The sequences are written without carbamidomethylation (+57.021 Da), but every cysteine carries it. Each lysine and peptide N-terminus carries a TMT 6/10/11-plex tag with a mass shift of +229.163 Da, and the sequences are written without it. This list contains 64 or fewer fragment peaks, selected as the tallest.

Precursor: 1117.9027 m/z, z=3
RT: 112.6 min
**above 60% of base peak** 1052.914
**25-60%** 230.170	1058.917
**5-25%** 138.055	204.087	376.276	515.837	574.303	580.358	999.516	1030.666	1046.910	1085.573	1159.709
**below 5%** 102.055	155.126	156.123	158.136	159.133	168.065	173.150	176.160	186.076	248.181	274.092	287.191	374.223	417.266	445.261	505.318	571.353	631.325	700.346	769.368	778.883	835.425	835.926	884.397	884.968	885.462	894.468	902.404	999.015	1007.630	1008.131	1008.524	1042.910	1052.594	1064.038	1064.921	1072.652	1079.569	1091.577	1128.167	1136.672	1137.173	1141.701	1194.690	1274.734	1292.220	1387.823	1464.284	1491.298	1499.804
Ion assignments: y1 (376.276), y2 (505.318), y5 (1030.666), y5(2+) (515.837), y6 (1159.709), y6(2+) (580.358), y7 (1274.734), y8 (1387.823), y12(2+) (1007.630), y14(2+) (1136.672), b1 (287.191), b2 (374.223), b3 (445.261), b4 (574.303), b5 (631.325), y6-18 (1141.701), y6-18(2+) (571.353), y14-17(2+) (1128.167), b6-98 (700.346), a3 (417.266), imm(E) (102.055), cleaved tag (230.170), y12(2+) isotope (1008.131), y14(2+) isotope (1137.173)
Matches:
* GSAEGS[+79.9663]S[+79.9663]DEEGKLVIDEPAKEK	99%
Chemical formula: C126[13C]16H237N29[15N]4O54P2
Calculated monoisotopic mass: 3350.6707 Da
Bonds covered: 13 of 21
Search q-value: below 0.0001
Observed mass: 3350.686 Da

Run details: Organism of origin: Mus musculus. Recorded for this sample: method: TMT labelled, phosphopeptide enrichment, LC-MS/MS. The digestion used trypsin. Fragmentation method: HCD.